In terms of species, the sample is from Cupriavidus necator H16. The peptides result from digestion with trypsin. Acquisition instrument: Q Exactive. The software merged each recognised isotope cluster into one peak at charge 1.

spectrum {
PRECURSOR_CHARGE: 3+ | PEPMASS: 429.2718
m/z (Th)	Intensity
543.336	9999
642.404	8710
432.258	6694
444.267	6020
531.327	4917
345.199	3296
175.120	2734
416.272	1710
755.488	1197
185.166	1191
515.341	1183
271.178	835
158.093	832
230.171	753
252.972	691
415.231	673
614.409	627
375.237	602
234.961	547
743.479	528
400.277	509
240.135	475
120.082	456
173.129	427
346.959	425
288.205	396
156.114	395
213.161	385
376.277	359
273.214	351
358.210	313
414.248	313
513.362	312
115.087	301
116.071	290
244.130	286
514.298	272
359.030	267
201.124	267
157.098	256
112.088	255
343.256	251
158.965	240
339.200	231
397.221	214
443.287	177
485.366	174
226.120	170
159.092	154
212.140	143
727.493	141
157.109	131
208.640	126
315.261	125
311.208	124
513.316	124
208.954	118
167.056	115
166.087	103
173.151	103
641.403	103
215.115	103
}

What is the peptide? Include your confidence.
{"(+229.16)-DVVVLVGSLR": 0.99}

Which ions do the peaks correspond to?
175.12 y1, 288.21 y2, 375.24 y3, 432.26 y4, 531.33 y5, 743.48 y7, 345.20 b1, 444.27 b2, 543.34 b3, 642.40 b4, 755.49 b5, 157.11 y1-H2O, 158.09 y1-NH3, 271.18 y2-NH3, 358.21 y3-NH3, 414.25 y4-H2O, 415.23 y4-NH3, 513.32 y5-H2O, 514.30 y5-NH3, 416.27 a2, 515.34 a3, 614.41 a4, 727.49 a5, 157.10 int(VG), 173.13 int(SL-CO), 185.17 int(VL-CO), 201.12 int(SL), 213.16 int(VL), 226.12 int(VGS-H2O), 244.13 int(VGS), 112.09 Imm-R-NH3, 230.17 intact tag

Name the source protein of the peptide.
Acyl carrier protein phosphodiesterase (H16_A2290, Q0K9D5), residues 6 to 15.